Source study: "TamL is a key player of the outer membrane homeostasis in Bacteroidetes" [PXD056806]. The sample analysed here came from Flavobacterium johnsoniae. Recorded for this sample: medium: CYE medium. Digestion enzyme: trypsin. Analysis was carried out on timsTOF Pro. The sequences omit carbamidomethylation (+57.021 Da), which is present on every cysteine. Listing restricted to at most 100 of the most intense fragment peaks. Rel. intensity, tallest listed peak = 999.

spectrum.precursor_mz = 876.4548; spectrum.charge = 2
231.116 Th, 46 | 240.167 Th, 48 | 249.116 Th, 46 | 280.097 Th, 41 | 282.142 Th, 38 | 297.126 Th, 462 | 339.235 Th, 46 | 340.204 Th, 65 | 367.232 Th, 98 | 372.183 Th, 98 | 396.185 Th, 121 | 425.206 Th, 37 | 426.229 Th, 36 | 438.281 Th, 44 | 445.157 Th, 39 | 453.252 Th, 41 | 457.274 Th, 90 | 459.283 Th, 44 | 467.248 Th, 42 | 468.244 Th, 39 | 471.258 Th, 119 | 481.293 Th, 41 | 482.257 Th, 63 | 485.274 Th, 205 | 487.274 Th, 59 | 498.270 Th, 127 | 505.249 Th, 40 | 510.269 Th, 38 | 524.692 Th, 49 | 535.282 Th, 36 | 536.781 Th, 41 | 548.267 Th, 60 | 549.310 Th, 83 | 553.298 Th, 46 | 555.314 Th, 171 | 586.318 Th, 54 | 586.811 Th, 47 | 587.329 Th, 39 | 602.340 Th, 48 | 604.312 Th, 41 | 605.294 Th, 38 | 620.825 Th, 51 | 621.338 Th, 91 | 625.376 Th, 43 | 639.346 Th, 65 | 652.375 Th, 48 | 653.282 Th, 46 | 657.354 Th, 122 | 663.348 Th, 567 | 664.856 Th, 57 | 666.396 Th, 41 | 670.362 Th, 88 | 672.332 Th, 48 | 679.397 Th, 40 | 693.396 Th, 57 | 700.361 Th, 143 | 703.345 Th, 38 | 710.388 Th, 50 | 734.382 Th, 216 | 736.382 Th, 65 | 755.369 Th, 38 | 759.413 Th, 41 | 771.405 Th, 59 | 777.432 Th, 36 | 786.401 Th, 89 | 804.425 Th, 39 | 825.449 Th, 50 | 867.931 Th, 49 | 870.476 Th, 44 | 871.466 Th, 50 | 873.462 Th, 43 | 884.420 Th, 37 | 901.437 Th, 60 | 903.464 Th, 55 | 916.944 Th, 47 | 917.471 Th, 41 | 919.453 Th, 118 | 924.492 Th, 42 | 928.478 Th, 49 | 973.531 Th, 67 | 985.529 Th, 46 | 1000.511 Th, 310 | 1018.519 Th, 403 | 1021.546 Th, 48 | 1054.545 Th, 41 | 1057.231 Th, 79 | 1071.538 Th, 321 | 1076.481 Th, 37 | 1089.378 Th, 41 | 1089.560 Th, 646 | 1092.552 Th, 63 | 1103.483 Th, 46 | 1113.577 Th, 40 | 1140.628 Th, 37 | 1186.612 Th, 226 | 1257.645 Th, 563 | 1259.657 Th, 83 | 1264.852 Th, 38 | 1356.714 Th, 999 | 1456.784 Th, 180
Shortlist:
1. SVGQITAFDVAPAVVMF [0.99]
PTMs: none
Calculated monoisotopic mass: 1750.8964 Da
Precursor error: -0.8 ppm
Share of listed intensity explained: 59%
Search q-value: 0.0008
Protein's organism: Flavobacterium johnsoniae
Neutral mass: 1750.895 Da
Residues whose order the peaks leave open: S1-Q4, M16-F17
Peak annotations:
* 297.126 = y2+ +MF
* 663.348 = y6+
* 734.382 = y7+ +A
* 372.183 = b4+
* 485.274 = b5+ +I
* 586.318 = b6+ +T
* 657.354 = b7+ +A
* 804.425 = b8+ +F
* 919.453 = b9+ +D
* 1018.519 = b10+ +V
* 1089.560 = b11+ +A
* 1186.612 = b12+ +P
* 1257.645 = b13+ +A
* 1356.714 = b14+ +V
* 468.244 = b5-NH3+
* 639.346 = b7-H2O+
* 786.401 = b8-H2O+
* 901.437 = b9-H2O+
* 1000.511 = b10-H2O+
* 1071.538 = b11-H2O+
* 457.274 = a5+
* 867.931 = precursor-NH3++
* 231.116 = int VM
* 367.232 = int PAVV
* 498.270 = int PAVVM